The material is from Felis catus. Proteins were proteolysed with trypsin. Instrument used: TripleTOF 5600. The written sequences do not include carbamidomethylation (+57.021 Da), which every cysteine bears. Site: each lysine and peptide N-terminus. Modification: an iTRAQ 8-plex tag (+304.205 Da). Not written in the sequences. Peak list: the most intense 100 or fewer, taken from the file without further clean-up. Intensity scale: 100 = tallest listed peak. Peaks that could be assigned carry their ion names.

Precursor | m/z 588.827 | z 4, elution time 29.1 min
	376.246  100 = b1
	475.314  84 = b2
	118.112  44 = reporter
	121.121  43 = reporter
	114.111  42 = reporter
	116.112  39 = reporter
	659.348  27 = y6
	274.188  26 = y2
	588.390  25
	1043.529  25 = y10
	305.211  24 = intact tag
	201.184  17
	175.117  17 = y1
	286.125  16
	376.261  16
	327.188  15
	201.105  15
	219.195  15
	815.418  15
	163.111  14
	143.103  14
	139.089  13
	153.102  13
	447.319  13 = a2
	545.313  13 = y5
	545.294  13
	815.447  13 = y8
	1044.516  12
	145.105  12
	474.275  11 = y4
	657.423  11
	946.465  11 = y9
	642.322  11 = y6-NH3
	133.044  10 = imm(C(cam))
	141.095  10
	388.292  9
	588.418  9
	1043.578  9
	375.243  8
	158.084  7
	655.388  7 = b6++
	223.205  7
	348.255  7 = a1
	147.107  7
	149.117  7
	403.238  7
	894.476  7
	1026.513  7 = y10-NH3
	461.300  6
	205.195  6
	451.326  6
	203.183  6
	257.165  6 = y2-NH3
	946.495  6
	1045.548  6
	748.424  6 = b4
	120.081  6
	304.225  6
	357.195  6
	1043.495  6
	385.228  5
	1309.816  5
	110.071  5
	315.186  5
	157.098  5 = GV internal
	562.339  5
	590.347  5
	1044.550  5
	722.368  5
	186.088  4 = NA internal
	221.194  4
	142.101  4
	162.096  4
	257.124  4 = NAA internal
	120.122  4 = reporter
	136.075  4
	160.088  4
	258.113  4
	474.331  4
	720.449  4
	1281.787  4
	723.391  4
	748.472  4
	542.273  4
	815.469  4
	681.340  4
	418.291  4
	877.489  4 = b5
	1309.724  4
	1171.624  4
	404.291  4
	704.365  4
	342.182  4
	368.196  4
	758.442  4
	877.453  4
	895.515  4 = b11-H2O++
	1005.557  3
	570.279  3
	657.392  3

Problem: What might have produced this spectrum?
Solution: AVLCEKPMGVNAAEVR
Assignment confidence: near certain

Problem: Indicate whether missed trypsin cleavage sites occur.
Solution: The peptide contains none.

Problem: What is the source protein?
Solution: Trans-1,2-dihydrobenzene-1,2-diol dehydrogenase (BAX, A0ABI7Y9R1), residues 92 to 107.

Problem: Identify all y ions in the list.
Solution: y1, y2, y4, y5, y6, y8, y9 and y10.